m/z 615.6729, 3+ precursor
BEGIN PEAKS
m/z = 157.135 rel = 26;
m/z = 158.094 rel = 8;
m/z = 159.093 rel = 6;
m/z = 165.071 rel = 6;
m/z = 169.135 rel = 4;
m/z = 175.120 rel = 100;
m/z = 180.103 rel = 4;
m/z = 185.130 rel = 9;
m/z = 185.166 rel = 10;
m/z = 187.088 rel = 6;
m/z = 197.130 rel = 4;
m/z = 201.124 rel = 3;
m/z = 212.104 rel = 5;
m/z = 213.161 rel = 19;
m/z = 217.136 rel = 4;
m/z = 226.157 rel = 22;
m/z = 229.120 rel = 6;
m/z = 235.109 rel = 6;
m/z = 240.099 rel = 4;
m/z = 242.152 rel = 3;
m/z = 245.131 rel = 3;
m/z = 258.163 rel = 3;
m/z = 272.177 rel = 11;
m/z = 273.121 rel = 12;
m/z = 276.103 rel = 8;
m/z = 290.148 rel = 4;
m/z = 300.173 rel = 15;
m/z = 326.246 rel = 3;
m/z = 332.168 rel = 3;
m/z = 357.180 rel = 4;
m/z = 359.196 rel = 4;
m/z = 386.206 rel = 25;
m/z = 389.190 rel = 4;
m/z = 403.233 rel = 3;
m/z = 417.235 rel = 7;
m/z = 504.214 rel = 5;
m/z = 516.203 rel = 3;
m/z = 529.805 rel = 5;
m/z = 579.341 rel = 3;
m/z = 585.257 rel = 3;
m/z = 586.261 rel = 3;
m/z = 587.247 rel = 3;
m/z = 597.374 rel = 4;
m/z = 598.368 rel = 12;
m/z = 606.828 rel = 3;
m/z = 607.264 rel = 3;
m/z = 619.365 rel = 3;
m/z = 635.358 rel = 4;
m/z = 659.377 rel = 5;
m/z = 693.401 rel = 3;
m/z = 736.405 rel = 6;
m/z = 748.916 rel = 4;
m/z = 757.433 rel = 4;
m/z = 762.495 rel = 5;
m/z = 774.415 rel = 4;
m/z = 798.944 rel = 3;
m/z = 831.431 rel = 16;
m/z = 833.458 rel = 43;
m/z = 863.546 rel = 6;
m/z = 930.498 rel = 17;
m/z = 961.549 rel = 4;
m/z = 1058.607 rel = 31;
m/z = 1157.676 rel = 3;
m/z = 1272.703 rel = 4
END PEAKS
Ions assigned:
175.120	y1
635.358	y5
736.405	y6
833.458	y7
417.235	y7 2+
961.549	y8
1058.607	y9
529.805	y9 2+
1157.676	y10
579.341	y10 2+
1272.703	y11
693.401	y12 2+
757.433	y13 2+
185.130	b2
332.168	b3
158.094	y1-NH3
748.916	y13-NH3 2+
157.135	a2
169.135	VP-CO internal
197.130	VP internal
201.124	LD-CO internal
226.157	PK internal
229.120	LD internal
242.152	QL internal
276.103	M[Oxidation]Q internal
357.180	QLD internal
389.190	LM[Oxidation]Q internal
504.214	M[Oxidation]QLD internal
Top candidate: ALM[Oxidation]QLDVPKPTAELFR - 99%
Mods: oxidation on M3; Chemical formula: C83H137N21O24S; Monoisotopic mass: 1843.9866 Da; Mass error: +5.6 ppm; Matched intensity: 57%; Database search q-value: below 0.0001; Residues whose order the peaks leave open: A1-L2, A12-F15

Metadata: Origin (species): Bombyx mori. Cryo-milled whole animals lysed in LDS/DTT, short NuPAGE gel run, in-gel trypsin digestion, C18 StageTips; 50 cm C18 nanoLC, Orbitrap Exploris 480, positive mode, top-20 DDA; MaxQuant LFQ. Peptides were generated by digestion with trypsin. Spectra from Orbitrap Exploris 480, fragmentation method HCD.